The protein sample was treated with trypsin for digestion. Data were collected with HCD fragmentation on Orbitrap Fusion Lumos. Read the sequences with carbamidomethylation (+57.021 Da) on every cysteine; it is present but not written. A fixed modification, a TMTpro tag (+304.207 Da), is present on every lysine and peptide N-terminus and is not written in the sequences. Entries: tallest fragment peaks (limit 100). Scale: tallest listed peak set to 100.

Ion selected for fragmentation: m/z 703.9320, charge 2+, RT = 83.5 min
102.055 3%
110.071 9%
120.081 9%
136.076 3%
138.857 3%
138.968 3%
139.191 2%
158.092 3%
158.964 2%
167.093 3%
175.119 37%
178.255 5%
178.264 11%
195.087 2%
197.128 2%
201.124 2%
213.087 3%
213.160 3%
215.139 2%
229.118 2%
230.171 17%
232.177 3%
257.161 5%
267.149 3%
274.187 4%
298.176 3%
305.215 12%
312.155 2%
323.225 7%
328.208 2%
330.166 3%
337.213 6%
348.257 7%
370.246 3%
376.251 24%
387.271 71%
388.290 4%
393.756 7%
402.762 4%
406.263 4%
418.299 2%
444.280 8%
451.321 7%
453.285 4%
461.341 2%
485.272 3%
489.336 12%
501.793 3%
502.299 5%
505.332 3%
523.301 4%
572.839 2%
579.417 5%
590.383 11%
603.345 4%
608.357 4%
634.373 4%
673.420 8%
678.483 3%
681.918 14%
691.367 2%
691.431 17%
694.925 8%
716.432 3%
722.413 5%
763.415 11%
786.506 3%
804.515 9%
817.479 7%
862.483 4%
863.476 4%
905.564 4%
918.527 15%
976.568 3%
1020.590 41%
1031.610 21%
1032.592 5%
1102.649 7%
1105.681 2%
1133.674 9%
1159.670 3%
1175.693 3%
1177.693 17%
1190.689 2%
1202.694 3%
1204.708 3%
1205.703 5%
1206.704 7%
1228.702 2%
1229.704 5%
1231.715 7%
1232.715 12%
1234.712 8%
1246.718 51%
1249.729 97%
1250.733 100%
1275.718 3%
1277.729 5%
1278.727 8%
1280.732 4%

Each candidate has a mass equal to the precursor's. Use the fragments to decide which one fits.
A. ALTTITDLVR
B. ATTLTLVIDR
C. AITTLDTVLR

Candidate A: ALTTITDLVR. The counts of b and y ions that match are 17 for A, 7 for B and 13 for C.

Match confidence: very strong, 99%
Fragment matches:
- 175.119: y1
- 274.187: y2
- 387.271: y3
- 502.299: y4
- 603.345: y5
- 716.432: y6
- 817.479: y7
- 918.527: y8
- 1031.610: y9
- 376.251: b1
- 489.336: b2
- 590.383: b3
- 691.431: b4
- 804.515: b5
- 905.564: b6
- 1020.590: b7
- 1133.674: b8
- 158.092: y1-17
- 257.161: y2-17
- 370.246: y3-17
- 485.272: y4-17
- 673.420: b4-18
- 786.506: b5-18
- 348.257: a1
- 461.341: a2
- 1105.681: a8
- 694.925: parent-18^2+
- 312.155: internal-ITD-18
- 330.166: internal-ITD
- 305.215: intact tag